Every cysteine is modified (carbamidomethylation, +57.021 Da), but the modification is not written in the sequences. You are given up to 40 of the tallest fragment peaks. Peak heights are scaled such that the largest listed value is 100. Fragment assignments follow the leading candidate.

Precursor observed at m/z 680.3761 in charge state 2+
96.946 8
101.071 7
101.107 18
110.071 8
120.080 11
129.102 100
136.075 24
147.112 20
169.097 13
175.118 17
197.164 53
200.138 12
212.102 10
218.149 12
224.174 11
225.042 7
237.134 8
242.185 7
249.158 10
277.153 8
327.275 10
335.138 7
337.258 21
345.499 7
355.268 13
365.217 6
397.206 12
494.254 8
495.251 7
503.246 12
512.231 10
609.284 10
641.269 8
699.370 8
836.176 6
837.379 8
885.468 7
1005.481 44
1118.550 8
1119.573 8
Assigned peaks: 101.11 a1; 120.08 imm(F); 129.10 y1-18; 147.11 y1; 200.14 y2-18; 218.15 y2; 224.17 b2-18; 242.19 b2; 327.28 a3; 337.26 b3-18; 355.27 b3; 365.22 y3; 397.21 int. PALD; 494.25 y4; 503.25 y9(2+); 512.23 int. PALDD; 609.28 y5; 1005.48 y9
Match: KILPALDDEFAK (0.99)
Monoisotopic mass: 1358.7446 Da
Mass error: -5.1 ppm
Share of listed intensity explained: 58%
Backbone bonds with an ion: 7 of 11
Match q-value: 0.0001
Protein: Trigger factor (tig, A0A0K2G6S9)
Organism: Nitrospira moscoviensis
Observed mass: 1358.738 Da
Stretches of unproven order: K1-I2, P4-D7

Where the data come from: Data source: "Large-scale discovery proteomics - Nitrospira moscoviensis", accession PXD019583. Sample source (organism): Nitrospira moscoviensis. Sample details: run type: fraction series; strain: M-1; genome: NZ_CP011801.1; material: cells; medium: NOB mineral salts medium with nitrite; setting: membrane bioreactor, steady state; extract: soluble protein fraction, high pH reversed-phase fractionated; fraction: high pH fraction 4. Digestion was done with trypsin. Note that the instrument was Q Exactive.